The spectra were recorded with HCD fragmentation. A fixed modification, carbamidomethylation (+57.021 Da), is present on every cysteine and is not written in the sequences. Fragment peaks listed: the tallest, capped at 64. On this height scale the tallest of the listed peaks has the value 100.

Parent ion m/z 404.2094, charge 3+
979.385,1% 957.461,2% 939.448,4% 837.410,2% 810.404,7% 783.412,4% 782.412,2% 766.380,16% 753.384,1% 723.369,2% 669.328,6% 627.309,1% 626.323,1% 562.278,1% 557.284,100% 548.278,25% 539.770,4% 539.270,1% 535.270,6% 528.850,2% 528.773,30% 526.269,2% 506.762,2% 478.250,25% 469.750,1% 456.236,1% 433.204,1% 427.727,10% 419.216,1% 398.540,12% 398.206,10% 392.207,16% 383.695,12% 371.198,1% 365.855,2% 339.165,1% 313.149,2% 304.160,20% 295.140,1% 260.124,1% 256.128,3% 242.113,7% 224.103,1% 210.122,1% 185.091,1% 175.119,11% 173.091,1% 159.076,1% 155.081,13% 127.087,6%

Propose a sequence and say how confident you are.
1. PGTTAPPREER | near certain, 99%

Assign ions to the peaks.
127.087 [a2]; 155.081 [b2]; 159.076 [internal-GT]; 173.091 [internal-TA]; 175.119 [y1]; 242.113 [internal-GTT-H2O]; 256.128 [b3]; 260.124 [internal-GTT]; 304.160 [y2]; 339.165 [b4-H2O]; 383.695 [y6-NH3^2+]; 392.207 [y6^2+]; 398.206 [p-H2O^3+]; 398.540 [p-H2O^3+ isotope]; 419.216 [y7-NH3^2+]; 427.727 [y7^2+]; 433.204 [y3]; 478.250 [y8^2+]; 528.773 [y9^2+]; 548.278 [y10-H2O^2+]; 557.284 [y10^2+]; 669.328 [y5-NH3]; 766.380 [y6-NH3]; 783.412 [y6]

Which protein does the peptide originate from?
Rabphilin-3A (RPH3A, Q9Y2J0), residues 322 to 332.

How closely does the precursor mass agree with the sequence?
With a calculated m/z of 404.2107, the error comes to -3.2 ppm.